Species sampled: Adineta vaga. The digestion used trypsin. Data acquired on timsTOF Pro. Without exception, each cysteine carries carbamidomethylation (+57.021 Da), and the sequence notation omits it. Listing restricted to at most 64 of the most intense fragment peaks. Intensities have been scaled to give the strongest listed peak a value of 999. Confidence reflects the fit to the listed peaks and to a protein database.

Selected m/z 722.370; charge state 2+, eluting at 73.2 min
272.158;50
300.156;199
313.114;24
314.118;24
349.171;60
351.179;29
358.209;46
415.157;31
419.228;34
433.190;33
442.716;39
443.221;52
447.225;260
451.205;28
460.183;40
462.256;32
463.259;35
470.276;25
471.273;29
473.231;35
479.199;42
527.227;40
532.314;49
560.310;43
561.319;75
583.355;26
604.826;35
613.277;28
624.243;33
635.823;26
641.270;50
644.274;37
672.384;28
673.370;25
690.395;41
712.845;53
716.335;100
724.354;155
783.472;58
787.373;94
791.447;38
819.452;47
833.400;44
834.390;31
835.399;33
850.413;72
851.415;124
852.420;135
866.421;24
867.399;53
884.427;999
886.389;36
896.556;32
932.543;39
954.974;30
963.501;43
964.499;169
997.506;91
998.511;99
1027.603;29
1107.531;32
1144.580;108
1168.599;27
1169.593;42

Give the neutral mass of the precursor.
The calculation (m/z − 1.00728) × 2 returns 1442.725 Da.

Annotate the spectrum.
272.158 is a3+ | 300.156 is b3+ | 358.209 is y3+ | 419.228 is a4+ | 442.716 is y8++ | 447.225 is b4+ | 473.231 is y4+ | 527.227 is PAGWD internal | 532.314 is a5+ | 560.310 is b5+ | 641.270 is PAGWDN internal | 716.335 is y6+ | 787.373 is y7+ | 866.421 is y8-H2O+ | 867.399 is y8-NH3+ | 884.427 is y8+ | 997.506 is y9+ | 998.511 is y9+ isotope | 1144.580 is y10+

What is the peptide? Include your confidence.
#1 DAIFIPAGWDNPK	0.99

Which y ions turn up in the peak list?
y3, y4, y6, y7, y8, y9 and y10.